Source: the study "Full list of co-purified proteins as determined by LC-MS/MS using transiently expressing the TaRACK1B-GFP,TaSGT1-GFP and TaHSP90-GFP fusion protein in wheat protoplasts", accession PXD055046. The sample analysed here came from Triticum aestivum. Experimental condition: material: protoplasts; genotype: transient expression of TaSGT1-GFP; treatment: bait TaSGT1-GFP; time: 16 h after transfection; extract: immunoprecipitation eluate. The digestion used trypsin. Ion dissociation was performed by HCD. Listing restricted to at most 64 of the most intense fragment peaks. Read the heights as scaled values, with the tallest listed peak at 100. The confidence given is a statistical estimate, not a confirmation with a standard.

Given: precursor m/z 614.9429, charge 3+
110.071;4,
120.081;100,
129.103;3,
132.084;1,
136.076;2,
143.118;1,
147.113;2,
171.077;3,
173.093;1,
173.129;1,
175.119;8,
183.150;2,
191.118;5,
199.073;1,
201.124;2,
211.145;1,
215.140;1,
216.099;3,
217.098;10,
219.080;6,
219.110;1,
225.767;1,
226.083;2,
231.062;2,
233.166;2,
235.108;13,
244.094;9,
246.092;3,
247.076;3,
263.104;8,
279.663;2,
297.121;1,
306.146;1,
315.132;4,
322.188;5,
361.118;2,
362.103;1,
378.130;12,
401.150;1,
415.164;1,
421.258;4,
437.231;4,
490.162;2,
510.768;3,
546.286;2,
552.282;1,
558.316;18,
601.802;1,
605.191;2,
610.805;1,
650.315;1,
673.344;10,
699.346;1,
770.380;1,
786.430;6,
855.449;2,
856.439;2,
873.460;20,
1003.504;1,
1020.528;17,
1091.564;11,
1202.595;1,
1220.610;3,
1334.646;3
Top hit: FDDMNEAFSLDHVFR 0.99
Precursor mass error: +1.4 ppm
Share of listed intensity explained: 86%
Bonds covered: 13 of 14
Measured neutral mass: 1841.807 Da
Order not shown by the fragments: F1-D2
Annotated peaks: 110.07 imm. H; 120.08 imm. F; 173.13 internal-SL-CO; 175.12 y1; 201.12 internal-SL; 216.10 internal-NE-CO; 219.08 internal-DM-CO; 226.08 internal-NE-H2O; 231.06 internal-DD; 235.11 a2; 244.09 internal-NE; 246.09 internal-MN; 247.08 internal-DM; 263.10 b2; 279.66 y4^2; 297.12 internal-NEA-H2O; 306.15 internal-AFS; 315.13 internal-NEA; 322.19 y2; 361.12 internal-DMN; 362.10 internal-DDM; 378.13 b3; 421.26 y3; 437.23 y7^2; 490.16 internal-DMNE; 510.77 y8^2; 546.29 y9^2; 558.32 y4; 601.80 y10-H2O^2; 610.81 y10^2; 673.34 y5; 786.43 y6; 855.45 y7-H2O; 856.44 y7-NH3; 873.46 y7; 1003.50 y8-NH3; 1020.53 y8; 1091.56 y9; 1202.60 y10-H2O; 1220.61 y10; 1334.65 y11